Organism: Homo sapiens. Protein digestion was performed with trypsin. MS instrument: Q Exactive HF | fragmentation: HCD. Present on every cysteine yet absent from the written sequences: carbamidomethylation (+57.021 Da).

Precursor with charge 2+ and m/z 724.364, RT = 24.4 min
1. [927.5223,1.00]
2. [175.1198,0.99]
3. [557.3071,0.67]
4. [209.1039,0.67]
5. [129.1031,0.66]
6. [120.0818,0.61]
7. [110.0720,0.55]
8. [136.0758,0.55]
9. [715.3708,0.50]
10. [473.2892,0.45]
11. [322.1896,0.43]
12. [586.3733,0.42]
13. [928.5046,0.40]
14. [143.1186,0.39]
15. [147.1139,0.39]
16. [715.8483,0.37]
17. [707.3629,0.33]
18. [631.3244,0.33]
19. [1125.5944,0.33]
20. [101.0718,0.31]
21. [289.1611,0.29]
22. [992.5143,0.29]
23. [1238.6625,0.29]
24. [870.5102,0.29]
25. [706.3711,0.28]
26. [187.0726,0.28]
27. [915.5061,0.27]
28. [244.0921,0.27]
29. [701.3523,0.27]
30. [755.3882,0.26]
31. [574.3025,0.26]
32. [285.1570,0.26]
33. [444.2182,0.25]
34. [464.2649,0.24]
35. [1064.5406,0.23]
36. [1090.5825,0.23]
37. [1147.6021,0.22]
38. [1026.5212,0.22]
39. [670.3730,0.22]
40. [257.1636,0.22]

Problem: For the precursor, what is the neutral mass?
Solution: 1446.713 Da [(m/z − 1.00728) × 2].

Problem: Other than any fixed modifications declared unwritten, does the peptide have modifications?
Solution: No, none to report.

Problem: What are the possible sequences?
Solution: {"GENGYGFHLNAIR": "99%"}

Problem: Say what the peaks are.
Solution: 110.0720 (imm(H)), 120.0818 (imm(F)), 136.0758 (imm(Y)), 175.1198 (y1), 187.0726 (b2), 244.0921 (int. EN), 464.2649 (y8²⁺), 473.2892 (y4), 574.3025 (y10²⁺), 586.3733 (y5), 631.3244 (y11²⁺), 715.3708 (precursor-H2O²⁺), 715.8483 (precursor-NH3²⁺), 870.5102 (y7), 927.5223 (y8), 1090.5825 (y9), 1147.6021 (y10)

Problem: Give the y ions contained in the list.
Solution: y1, y4, y5, y7, y8, y9, y10 and y11.

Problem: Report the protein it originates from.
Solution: Na(+)/H(+) exchange regulatory cofactor NHE-RF3 (PDZK1, Q5T2W1), residues 384 to 396; number of other genes with the same peptide: 1.

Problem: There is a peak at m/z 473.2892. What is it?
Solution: The peak at m/z 473.2892 is y4: the last 4 residues (NAIR), charge 1+.